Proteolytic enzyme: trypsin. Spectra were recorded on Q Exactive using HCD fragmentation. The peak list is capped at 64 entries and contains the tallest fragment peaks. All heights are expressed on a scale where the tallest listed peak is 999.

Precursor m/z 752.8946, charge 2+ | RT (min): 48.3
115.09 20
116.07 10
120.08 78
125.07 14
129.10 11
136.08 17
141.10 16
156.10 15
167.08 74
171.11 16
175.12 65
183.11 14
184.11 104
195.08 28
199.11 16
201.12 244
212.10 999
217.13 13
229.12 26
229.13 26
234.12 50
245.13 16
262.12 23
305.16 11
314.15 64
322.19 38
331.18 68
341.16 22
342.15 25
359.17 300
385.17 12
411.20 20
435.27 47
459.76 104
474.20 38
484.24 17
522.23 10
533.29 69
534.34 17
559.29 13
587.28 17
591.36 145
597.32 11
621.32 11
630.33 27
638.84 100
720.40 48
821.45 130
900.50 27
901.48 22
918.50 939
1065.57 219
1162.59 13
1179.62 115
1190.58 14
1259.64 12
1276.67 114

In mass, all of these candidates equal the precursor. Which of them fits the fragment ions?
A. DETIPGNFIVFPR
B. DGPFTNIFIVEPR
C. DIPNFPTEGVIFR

Option C, DIPNFPTEGVIFR. Match counts for b and y ions: 1 for A, 1 for B and 16 for C.

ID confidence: very strong, 99%
Matched peaks:
120.08 → Imm-F
171.11 → internal PT-CO
175.12 → y1
184.11 → internal PN-CO
199.11 → internal PT
201.12 → a2
212.10 → internal PN
217.13 → internal FP-CO
229.12 → b2
234.12 → internal NF-CO
245.13 → internal FP
262.12 → internal NF
305.16 → y2-NH3
322.19 → y2
359.17 → internal PNF
385.17 → internal PTEG
435.27 → y3
459.76 → y8++
484.24 → internal PTEGV
533.29 → y9++
534.34 → y4
559.29 → a5
587.28 → b5
591.36 → y5
597.32 → internal PTEGVI
630.33 → y11-NH3++
638.84 → y11++
720.40 → y6
821.45 → y7
900.50 → y8-H2O
901.48 → y8-NH3
918.50 → y8
1065.57 → y9
1162.59 → y10-NH3
1179.62 → y10
1259.64 → y11-NH3
1276.67 → y11